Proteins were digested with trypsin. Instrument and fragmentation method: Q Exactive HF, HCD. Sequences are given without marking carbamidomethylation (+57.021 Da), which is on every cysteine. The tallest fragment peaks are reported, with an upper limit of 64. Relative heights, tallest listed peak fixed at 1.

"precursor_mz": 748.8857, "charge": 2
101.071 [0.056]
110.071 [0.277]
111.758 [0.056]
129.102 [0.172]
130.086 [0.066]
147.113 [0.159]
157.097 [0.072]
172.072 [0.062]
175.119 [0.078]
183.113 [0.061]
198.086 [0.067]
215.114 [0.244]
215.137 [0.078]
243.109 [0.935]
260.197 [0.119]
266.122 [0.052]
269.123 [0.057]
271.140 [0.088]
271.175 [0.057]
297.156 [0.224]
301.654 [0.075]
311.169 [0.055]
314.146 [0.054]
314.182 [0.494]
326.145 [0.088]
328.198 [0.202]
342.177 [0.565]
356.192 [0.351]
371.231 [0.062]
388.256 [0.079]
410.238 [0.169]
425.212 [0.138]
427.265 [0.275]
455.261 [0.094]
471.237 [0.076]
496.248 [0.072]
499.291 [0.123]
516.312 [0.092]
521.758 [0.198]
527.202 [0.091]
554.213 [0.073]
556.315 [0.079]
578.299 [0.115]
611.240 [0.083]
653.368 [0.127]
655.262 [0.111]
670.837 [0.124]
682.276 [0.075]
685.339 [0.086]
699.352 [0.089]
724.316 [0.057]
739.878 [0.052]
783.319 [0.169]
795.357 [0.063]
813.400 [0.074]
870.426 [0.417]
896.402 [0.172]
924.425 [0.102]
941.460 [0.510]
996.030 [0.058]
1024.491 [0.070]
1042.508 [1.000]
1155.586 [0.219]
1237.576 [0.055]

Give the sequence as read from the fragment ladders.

A neutral mass of 1495.757 Da follows from the precursor at m/z 748.8857 with charge 2+.

Series: y; read from: C-terminus; start: water plus a proton (19.018):
y1 147.113: +128.095 = K
y2 260.197: +113.084 = L/I
y3 388.256: +128.059 = Q
y4 516.312: +128.056 = Q
y5 653.368: +137.056 = H
y6 813.400: +160.032 = C(+57.02)
y7 870.426: +57.026 = G
y8 941.460: +71.034 = A
y9 1042.508: +101.048 = T
y10 1155.586: +113.078 = L/I
Difference between MH+ and the last y ion: 341.18 = a gap of unknown composition

b-ion series, N-terminus onward, starting at 1.007 (a proton):
b(n) 157.097: +156.090 = a gap, perhaps R, or G + V
b(n) 271.140: +114.043 = a gap consistent with N, or G + G
b(n) 342.177: +71.037 = A
b(n) 455.261: +113.084 = L/I
b(n) 556.315: +101.054 = T
b(n) 1237.576: +681.261 = a gap of unknown composition
Difference between MH+ less water and the last b ion: 241.18 = a gap, perhaps K + L/I

From these steps alone: [156.090][114.043]ALTAGCHQQLK. I and L are not distinguished.

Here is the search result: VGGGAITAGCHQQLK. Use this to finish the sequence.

VG weighs 156.090, for the gap of 156.090.
GG weighs 114.043, for the gap of 114.043.
Calculated mass 1495.757 Da; observed 1495.757 Da.

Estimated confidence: near certain, 99%
Interpreted peaks: y9 (1042.508); internal-GGGA (243.109); b5 (342.177); y8 (941.460); a5 (314.182); y7 (870.426); immonium H (110.071); a6 (427.265); y10 (1155.586); y9²⁺ (521.758); a2 (129.102); y1 (147.113); y5 (653.368); y13²⁺ (670.837); y4-NH3 (499.291); y2 (260.197); y10²⁺ (578.299); y8-NH3 (924.425); b6 (455.261); y4 (516.312); y14²⁺ (699.352); b4 (271.140); y3 (388.256); b7 (556.315); internal-IT (215.137); y8²⁺ (471.237); y6 (813.400); internal-CHQQ (554.213); b2 (157.097); y9-H2O (1024.491); y1-NH3 (130.086); internal-GGG (172.072); y3-NH3 (371.231); immonium Q (101.071); b13 (1237.576); prec-H2O²⁺ (739.878); internal-HQ (266.122)